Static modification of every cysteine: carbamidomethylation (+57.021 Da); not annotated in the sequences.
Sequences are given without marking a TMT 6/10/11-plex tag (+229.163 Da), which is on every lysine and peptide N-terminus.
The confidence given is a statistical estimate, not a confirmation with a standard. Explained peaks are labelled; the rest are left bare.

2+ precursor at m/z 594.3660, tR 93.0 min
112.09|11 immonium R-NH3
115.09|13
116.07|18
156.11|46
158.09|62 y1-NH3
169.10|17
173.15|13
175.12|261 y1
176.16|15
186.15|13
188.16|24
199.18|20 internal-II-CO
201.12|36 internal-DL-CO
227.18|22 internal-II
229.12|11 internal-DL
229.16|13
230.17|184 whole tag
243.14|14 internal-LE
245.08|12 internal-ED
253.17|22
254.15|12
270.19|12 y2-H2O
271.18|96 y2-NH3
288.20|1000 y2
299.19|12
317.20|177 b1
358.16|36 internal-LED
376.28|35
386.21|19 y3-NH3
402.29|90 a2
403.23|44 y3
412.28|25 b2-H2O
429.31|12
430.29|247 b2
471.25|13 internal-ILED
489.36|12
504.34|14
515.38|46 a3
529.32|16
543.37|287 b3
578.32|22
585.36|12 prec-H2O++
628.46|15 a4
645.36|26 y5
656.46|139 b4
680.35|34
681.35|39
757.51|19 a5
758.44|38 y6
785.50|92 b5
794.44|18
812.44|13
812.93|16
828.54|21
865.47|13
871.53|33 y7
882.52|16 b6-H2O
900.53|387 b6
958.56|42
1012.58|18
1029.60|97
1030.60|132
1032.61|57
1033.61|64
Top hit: SIILEDLR - 99%
Chemical formula: C50[13C]4H95N12[15N]O16; Mass error: +4.2 ppm; Explained intensity: 80%; Cleavages seen: 7 of 7; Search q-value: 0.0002; Species: Desulfitobacterium hafniense; Observed mass: 1186.717 Da

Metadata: Taxon: Desulfitobacterium hafniense DCB-2. Sample conditions: strain: DCB-2; material: cells; extract: OFF-Gel peptide fraction; fraction: 02. The proteins were cleaved with trypsin. Spectra from Orbitrap Fusion Lumos, fragmentation method HCD.